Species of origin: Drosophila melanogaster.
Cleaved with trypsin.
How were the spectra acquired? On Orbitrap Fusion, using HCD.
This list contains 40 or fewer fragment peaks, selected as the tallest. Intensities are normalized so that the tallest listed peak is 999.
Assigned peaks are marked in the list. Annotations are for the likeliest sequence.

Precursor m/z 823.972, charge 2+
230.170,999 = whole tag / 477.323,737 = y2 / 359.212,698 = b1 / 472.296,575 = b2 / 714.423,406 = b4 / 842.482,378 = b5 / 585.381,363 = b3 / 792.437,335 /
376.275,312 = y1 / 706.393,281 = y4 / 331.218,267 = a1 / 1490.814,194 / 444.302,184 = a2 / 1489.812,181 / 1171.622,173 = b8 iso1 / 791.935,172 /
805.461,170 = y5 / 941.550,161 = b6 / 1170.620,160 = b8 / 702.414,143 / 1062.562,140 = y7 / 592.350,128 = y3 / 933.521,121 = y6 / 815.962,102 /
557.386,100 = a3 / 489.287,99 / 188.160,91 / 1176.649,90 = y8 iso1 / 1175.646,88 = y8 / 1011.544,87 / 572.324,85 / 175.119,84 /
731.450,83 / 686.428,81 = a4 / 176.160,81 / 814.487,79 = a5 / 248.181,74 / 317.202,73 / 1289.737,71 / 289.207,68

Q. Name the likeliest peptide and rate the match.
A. (tmt)-ELLEQVNDTK(tmt) - 99%

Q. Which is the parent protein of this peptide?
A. Dihydroorotate dehydrogenase (quinone), mitochondrial (Dhod, P32748), residues 235 to 244.

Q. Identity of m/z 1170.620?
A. The signal at m/z 1170.620 is annotated b8: the first 8 residues (ELLEQVND), charge 1+.